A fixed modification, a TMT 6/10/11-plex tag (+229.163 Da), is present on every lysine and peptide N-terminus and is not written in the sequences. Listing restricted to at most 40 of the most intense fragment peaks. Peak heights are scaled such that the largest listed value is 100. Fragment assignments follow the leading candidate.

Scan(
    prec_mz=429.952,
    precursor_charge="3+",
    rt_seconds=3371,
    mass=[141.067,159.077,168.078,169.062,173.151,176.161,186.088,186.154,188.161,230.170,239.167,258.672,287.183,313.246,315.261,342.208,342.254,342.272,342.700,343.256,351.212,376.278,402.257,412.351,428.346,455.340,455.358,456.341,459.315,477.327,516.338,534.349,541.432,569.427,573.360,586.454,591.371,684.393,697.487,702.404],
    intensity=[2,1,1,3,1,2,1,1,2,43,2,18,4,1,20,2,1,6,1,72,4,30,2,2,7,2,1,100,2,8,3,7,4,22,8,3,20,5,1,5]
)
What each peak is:
y1 +K 376.278
y2 +T 477.327
y2(2+) 239.167
y3 +G 534.349
y4 +G 591.371
b1 +I 343.256
b2 +L 456.341
b3 +I 569.427
b4 +Q 697.487
y2-H2O 459.315
y3-H2O 516.338
y3-H2O(2+) 258.672
y4-H2O 573.360
y4-H2O(2+) 287.183
y5-NH3 702.404
y5-H2O(2+) 351.212
a1 315.261
a2 428.346
a3 541.432
internal GT-H2O 141.067
internal GT 159.077
internal QG 186.088
whole tag 230.170
Best hit: ILIQGGTK
Estimated probability: 99%
Alternative assignments: none in contention
Mods: only the fixed ones
Chemical formula: C53[13C]8H108N12[15N]2O15
Calculated mass: 1286.8328 Da
Matched intensity: 91%
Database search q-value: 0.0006
Organism: Drosophila melanogaster

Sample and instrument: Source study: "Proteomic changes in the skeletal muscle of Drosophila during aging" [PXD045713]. Sample species: Drosophila melanogaster. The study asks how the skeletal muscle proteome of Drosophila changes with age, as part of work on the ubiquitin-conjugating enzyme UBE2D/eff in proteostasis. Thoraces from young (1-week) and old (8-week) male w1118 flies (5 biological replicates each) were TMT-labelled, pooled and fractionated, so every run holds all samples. Conditions of this sample: run type: fraction series; strain: w1118; material: thorax (skeletal muscle), male; mixed conditions: age 1 week and 8 weeks; fraction: 15. The peptides come from proteins digested with trypsin. The instrument was Orbitrap Fusion, and the fragmentation method was HCD.